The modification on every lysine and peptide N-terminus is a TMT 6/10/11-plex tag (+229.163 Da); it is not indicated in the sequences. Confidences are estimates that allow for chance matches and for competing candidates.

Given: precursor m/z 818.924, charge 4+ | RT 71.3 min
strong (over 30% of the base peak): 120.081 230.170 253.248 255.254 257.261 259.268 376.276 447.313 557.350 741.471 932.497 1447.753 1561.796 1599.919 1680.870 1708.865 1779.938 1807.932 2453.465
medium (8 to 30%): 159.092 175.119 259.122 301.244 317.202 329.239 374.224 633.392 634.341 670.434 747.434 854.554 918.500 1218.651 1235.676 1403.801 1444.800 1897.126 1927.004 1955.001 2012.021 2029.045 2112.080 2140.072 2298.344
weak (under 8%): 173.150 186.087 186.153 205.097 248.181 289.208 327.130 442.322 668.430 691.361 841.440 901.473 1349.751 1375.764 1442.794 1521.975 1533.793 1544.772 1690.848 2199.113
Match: SGPYGQIFRPDNFVFGQSGAGNNWAK [0.99]
Modifications: only the fixed ones
Molecular formula: C144[13C]8H220N38[15N]2O41
Calculated monoisotopic mass: 3271.6569 Da
Intensity explained: 61%
Cleavages seen: 18 of 25
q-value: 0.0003
Order taken from the database: P3-Y4, Q6-I7, F8-R9, P10-D11, S18-A20, G21-N22
Assigned peaks:
immonium F 120.081
immonium W 159.092
internal GQ 186.087
internal FG 205.097
cleaved tag 230.170
a1 289.208
b1 317.202
internal PDN 327.130
b2 374.224
y1 376.276
y2 447.313
y3 633.392
b4 634.341
b5 691.361
y4 747.434
y6-NH3 901.473
y6 918.500
b7 932.497
b9-NH3 1218.651
b9 1235.676
b11 1447.753
a12 1533.793
b12-NH3 1544.772
b12 1561.796
a13 1680.870
b13-H2O 1690.848
b13 1708.865
a14 1779.938
b14 1807.932
a15 1927.004
b15 1955.001
b16 2012.021
a17 2112.080
b17 2140.072

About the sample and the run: The sample was sourced from Lathyrus oleraceus subsp. oleraceus. The sample: material: seed protein isolate. The proteins had been digested by trypsin. These spectra were measured on Q Exactive.